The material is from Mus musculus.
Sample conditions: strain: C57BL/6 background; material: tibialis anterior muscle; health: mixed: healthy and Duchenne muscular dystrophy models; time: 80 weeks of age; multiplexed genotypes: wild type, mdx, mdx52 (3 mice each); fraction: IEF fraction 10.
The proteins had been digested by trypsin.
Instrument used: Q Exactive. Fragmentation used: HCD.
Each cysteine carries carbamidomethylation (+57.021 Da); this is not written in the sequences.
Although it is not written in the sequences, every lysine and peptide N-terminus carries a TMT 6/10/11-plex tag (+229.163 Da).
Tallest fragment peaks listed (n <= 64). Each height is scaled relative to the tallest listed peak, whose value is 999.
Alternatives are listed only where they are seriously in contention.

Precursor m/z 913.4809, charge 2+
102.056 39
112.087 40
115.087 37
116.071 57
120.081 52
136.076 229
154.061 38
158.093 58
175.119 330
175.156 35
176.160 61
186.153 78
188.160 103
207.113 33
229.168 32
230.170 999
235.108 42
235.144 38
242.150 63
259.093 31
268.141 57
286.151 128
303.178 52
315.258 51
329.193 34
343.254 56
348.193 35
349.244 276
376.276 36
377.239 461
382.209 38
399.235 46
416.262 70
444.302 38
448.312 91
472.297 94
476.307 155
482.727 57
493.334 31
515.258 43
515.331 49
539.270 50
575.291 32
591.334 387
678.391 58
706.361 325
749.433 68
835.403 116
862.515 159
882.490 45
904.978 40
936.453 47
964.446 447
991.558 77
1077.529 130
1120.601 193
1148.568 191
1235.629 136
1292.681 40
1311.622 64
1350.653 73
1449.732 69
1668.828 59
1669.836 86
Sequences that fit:
#1 FVDDEELAYVIQR	99%
PTMs: only the fixed ones
Calculated mass: 1824.9461 Da
Error: +0.6 ppm
Backbone bonds with an ion: 12 of 12
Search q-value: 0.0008
Source protein: Ubiquinone biosynthesis protein COQ4 homolog, mitochondrial (Coq4, Q8BGB8)
Protein's organism: Mus musculus
Measured neutral mass: 1824.947 Da
Residues whose order the peaks leave open: none
Peaks accounted for: y1 175.119, y2 303.178, y3 416.262, y4 515.331, y5 678.391, y6 749.433, y7 862.515, y8 991.558, y9 1120.601, y10 1235.629, y11 1350.653, y12 1449.732, b1 377.239, b2 476.307, b3 591.334, b4 706.361, b5 835.403, b6 964.446, b7 1077.529, b8 1148.568, b9 1311.622, y1-17 158.093, y2-17 286.151, y3-17 399.235, a1 349.244, a2 448.312, a6 936.453, AY-28 internal 207.113, AY internal 235.108, IQ internal 242.150, EE internal 259.093, LAY internal 348.193, Imm-E 102.056, Imm-R-17 112.087, Imm-F 120.081, Imm-Y 136.076, tag ion 230.170